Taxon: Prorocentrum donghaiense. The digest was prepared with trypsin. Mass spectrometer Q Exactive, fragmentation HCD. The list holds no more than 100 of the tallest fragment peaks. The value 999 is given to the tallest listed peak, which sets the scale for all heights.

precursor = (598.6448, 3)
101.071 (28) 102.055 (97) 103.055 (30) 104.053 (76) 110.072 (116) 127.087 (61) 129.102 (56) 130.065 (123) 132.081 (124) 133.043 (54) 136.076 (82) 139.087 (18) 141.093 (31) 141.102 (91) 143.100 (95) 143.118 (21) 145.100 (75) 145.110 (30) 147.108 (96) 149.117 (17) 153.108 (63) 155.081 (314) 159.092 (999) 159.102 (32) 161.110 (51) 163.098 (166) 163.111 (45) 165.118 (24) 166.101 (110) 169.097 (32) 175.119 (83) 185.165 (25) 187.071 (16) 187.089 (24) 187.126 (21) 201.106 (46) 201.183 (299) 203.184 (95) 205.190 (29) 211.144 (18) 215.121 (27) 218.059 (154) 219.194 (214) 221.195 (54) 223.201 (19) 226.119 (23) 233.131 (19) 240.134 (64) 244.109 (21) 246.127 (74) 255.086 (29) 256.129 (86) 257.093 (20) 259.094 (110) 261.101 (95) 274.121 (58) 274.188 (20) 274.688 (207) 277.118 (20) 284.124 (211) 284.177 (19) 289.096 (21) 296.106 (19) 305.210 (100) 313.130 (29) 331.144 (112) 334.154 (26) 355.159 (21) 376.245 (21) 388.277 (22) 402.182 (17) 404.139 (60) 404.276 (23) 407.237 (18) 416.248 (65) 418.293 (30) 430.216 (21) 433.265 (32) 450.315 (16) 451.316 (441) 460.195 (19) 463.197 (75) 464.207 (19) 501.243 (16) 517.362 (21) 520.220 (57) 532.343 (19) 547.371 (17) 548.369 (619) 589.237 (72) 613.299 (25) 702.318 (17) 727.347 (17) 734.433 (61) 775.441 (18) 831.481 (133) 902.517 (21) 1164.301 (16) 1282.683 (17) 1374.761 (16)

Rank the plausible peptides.
(ac)-SFWGC(cam)IVAPGEPK(itraq8), 99%

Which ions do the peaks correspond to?
102.06 is a1+ | 133.04 is immonium C(cam) | 159.09 is immonium W | 226.12 is int. APG | 274.69 is y2++ | 277.12 is b2+ | 284.12 is int. PGE | 305.21 is tag ion | 331.14 is int. GC(cam)I | 355.16 is int. APGE | 404.14 is int. WGC(cam) | 407.24 is y5-H2O++ | 416.25 is y5++ | 451.32 is y1+ | 463.20 is b3+ | 520.22 is b4+ | 548.37 is y2+ | 734.43 is y4+ | 831.48 is y5+ | 902.52 is y6+

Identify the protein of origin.
Nucleoplasmin-like domain-containing protein (PCOR1329_LOCUS47175, A0ABN9UBW2, Prorocentrum cordatum), residues 2 to 14.

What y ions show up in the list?
y1, y2, y4, y5 and y6.